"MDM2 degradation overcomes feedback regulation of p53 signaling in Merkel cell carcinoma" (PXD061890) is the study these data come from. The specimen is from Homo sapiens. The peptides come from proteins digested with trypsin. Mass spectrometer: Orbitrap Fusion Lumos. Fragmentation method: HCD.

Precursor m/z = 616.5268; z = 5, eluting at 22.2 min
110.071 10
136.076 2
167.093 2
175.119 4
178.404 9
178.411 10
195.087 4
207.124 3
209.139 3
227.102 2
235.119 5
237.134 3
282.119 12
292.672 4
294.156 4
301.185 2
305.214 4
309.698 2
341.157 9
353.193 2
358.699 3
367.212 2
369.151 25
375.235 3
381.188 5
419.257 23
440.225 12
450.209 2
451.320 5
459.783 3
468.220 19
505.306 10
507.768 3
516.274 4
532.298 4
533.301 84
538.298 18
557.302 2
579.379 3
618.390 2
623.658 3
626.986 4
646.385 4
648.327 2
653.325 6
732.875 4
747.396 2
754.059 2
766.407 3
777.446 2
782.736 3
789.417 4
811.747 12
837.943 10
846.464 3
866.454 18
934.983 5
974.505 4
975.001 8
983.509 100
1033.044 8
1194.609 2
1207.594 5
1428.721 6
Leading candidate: (tmtpro)-NNISSGHVPHGPLTRPSEQLDYLSR (0.99)
Elemental formula: C127[13C]7H213N39[15N]2O42
Monoisotopic mass: 3077.5967 Da
Share of listed intensity explained: 79%
Source protein: Double-stranded RNA-binding protein Staufen homolog 1 (STAU1, O95793)
Protein positions: 474-498
Matched peaks: {"110.071": "imm H", "136.076": "imm Y", "167.093": "internal-GH-CO", "175.119": "y1+", "195.087": "internal-GH", "207.124": "internal-PH-CO", "209.139": "internal-HV-CO", "235.119": "internal-PH", "237.134": "internal-HV", "282.119": "internal-SGH", "294.156": "internal-GHV", "305.214": "cleaved tag", "369.151": "internal-SSGH", "375.235": "y3+", "381.188": "internal-SGHV", "419.257": "b1+", "505.306": "a2+", "507.768": "b7++", "516.274": "b2-NH3+", "533.301": "b2+", "538.298": "y4+", "557.302": "b8++", "618.390": "a3+", "623.658": "y16+++", "646.385": "b3+", "653.325": "y5+", "732.875": "y12++", "766.407": "y6+", "782.736": "y21+++", "789.417": "y13++", "811.747": "y22+++", "837.943": "y14++", "866.454": "y15++", "934.983": "y16++", "974.505": "y17-H2O++", "975.001": "y17-NH3++", "983.509": "y17++", "1033.044": "y18++", "1207.594": "y10+"}